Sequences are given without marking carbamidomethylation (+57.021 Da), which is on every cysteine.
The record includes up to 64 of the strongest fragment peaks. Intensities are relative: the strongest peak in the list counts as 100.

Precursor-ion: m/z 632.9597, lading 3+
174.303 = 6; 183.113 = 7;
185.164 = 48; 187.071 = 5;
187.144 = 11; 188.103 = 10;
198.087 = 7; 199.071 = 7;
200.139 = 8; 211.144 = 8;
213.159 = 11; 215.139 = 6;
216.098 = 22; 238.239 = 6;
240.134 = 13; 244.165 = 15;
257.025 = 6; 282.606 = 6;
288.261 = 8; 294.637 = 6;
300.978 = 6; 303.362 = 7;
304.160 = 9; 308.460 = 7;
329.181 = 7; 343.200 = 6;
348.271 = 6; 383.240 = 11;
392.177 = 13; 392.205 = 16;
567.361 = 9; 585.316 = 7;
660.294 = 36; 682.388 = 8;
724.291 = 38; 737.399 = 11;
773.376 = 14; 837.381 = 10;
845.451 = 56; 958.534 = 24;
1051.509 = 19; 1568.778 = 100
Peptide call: GESDNMIVTILSAM[Oxidation]DER
How sure: 90%
Modified residues: oxidation on M14 | Formula: C76H129N21O31S2 | Monoisotopic mass: 1895.8605 Da | Error: -1.7 ppm | Matched intensity: 20% | Cleavages seen: 5 of 16 | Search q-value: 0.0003 | Protein match: Eukaryotic translation initiation factor 5A (G4VDD2) | Residues: 133-149 | Measured neutral mass: 1895.857 Da | Order not shown by the fragments: G1-E2, S3-V8, T9-I10, S12-D15, E16-R17
Annotation: 304.160 = y2, 724.291 = y6, 837.381 = y7, 1051.509 = y9, 187.071 = b2, 660.294 = y6-CH4SO, 773.376 = y7-CH4SO
Further peaks fit a co-eluting peptide: QSPLISQLALYDIAHVK (3+), giving 216.098 = b2, 383.240 = y3, 567.361 = y5, 682.388 = y6, 845.451 = y7, 958.534 = y8

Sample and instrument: Sample origin: Schistosoma mansoni. Sample conditions: material: esophageal fragment of adult worm; time: adult, 45 days after mouse infection. Protease for the digest: trypsin. Recorded on Q Exactive HF.